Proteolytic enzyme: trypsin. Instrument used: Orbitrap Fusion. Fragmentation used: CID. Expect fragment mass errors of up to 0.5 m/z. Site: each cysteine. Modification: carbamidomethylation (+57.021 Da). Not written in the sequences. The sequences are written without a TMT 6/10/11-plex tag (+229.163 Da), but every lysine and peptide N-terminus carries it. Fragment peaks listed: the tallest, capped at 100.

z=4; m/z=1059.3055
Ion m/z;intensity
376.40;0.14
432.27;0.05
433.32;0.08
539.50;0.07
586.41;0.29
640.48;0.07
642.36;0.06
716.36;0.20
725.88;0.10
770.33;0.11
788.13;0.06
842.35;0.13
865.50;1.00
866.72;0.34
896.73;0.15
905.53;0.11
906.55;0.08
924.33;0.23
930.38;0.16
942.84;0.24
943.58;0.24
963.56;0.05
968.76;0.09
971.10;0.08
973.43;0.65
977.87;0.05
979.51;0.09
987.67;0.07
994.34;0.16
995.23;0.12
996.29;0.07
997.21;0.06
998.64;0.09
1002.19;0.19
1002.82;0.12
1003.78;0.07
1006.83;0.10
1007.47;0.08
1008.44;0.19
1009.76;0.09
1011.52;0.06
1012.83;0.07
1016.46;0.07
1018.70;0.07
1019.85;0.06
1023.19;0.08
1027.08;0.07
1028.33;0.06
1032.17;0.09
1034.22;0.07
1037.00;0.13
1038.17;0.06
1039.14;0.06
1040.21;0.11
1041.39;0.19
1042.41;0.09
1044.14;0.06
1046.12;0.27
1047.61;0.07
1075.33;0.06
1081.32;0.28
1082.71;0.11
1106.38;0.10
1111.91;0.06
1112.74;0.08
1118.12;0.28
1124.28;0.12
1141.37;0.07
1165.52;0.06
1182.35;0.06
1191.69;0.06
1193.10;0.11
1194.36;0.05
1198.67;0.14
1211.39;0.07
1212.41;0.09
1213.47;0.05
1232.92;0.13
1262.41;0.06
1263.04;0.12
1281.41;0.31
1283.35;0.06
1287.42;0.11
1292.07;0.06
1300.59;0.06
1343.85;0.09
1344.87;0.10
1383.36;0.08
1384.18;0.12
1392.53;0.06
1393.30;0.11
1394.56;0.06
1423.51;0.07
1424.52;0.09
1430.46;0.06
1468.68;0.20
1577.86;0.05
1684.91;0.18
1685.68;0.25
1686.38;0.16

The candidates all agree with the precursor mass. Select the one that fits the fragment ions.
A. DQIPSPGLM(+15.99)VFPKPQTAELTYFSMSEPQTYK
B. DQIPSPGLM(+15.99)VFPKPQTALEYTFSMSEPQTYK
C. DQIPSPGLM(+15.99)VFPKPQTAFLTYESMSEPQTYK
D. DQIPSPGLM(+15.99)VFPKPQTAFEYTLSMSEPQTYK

It is B, DQIPSPGLM(+15.99)VFPKPQTALEYTFSMSEPQTYK.

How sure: high, 98%
Fragment annotation: y1 at 376.40; y3 at 640.48; y5 at 865.50; y5(2+) at 433.32; y6 at 994.34; y7 at 1081.32; y8 at 1212.41; b3 at 586.41; b5 at 770.33; b7 at 924.33; b16(2+) at 1106.38; b18(2+) at 1198.67; b19(2+) at 1263.04; b22(2+) at 1468.68; b26(2+) at 1685.68; y6+i at 995.23; y8+i at 1213.47